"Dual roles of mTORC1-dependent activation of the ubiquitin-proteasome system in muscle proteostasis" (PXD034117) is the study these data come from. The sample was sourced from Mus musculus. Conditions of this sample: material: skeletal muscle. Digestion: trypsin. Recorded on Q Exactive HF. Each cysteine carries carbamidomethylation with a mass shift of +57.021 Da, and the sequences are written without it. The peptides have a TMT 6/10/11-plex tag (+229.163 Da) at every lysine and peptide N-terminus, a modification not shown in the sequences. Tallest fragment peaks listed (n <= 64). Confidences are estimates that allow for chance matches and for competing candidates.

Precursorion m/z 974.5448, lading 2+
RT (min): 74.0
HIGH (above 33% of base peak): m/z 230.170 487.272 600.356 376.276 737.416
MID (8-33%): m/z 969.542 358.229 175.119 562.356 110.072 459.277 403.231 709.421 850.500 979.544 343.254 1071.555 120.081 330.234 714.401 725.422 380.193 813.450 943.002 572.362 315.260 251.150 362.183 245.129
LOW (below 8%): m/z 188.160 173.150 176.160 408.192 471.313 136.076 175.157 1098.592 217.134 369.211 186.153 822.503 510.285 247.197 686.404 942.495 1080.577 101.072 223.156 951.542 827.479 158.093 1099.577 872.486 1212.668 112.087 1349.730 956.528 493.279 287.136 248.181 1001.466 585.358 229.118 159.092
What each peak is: 376.276 = y1 | 562.356 = y2 | 725.422 = y3 | 872.486 = y4 | 969.542 = y5 | 1098.592 = y6 | 358.229 = b1 | 487.272 = b2 | 600.356 = b3 | 737.416 = b4 | 850.500 = b5 | 979.544 = b6 | 1080.577 = y6-H2O | 330.234 = a1 | 459.277 = a2 | 572.362 = a3 | 709.421 = a4 | 822.503 = a5 | 951.542 = a6 | 217.134 = internal-PF-CO | 223.156 = internal-LH-CO | 245.129 = internal-PF | 251.150 = internal-LH | 362.183 = internal-ELH-H2O | 380.193 = internal-ELH | 408.192 = internal-PFY | 493.279 = internal-ELHL | 101.072 = imm(Q) | 110.072 = imm(H) | 120.081 = imm(F) | 136.076 = imm(Y) | 159.092 = imm(W) | 230.170 = cleaved tag
Best hit: QELHLEPFYWK (99%)
PTMs: only the fixed ones
Chemical formula: C89[13C]8H140N18[15N]2O22
Precursor mass error: +4.6 ppm
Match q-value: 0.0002
Protein match: Laminin subunit alpha-2 (Lama2, Q60675)
Position in protein: 1222-1232
Measured neutral mass: 1947.075 Da
Residues the ladder does not order: none
Apparently also in the isolation window: LQNEIEDLM[Oxidation]VDVER, charge 2, m/z 974.50; its peaks: 175.119 = y1 | 403.231 = y3 | 471.313 = b2 | 585.358 = b3 | 714.401 = b4 | 827.479 = b5 | 956.528 = b6 | 1071.555 = b7